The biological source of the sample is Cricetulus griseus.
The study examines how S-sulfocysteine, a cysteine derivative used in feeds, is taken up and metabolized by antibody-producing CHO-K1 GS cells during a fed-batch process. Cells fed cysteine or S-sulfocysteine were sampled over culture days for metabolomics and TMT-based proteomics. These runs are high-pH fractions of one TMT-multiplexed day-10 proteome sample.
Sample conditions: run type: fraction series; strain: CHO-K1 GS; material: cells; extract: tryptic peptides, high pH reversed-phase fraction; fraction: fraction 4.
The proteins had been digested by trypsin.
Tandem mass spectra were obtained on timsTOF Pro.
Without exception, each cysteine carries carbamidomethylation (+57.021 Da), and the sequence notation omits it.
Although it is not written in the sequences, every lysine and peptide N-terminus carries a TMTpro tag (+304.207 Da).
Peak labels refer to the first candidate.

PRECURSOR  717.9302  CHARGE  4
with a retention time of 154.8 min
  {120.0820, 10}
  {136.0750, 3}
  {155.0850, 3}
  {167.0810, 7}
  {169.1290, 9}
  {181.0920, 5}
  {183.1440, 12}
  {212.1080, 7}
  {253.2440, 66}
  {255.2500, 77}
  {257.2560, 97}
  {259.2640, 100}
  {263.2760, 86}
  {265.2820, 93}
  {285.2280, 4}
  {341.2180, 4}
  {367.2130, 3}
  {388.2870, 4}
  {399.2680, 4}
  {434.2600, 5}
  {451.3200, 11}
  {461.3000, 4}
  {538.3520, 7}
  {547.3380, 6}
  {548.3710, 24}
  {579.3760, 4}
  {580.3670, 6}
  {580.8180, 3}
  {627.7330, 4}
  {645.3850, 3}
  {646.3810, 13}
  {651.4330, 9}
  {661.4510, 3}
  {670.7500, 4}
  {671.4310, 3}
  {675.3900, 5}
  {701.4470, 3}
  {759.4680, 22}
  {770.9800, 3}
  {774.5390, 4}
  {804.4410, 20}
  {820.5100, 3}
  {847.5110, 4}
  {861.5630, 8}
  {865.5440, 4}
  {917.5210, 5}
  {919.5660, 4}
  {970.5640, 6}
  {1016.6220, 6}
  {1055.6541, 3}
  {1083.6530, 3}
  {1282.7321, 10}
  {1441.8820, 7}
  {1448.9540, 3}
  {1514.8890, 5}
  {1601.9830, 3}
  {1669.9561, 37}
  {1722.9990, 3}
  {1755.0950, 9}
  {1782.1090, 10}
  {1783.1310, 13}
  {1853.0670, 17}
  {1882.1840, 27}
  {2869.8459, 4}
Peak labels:
mz,ion
451.32,y1 +K
579.38,y2 +Q
820.51,y5 +VAA
1448.95,y8 +KPV
919.57,y11^2+ +ELF
434.26,b1 +E
547.34,b2 +L
675.39,b3 +Q
804.44,b4 +E
917.52,b5 +L
1853.07,b10
120.08,imm F
Peptide call: ELQELNELFKPVVAAQK (probable, 90%)
Modifications: only the fixed ones | Precursor error: -0.9 ppm | Bond coverage: 11 of 16 | Observed mass: 2867.692 Da | Residues whose order the peaks leave open: E7-F9, P11-V12, V13-A15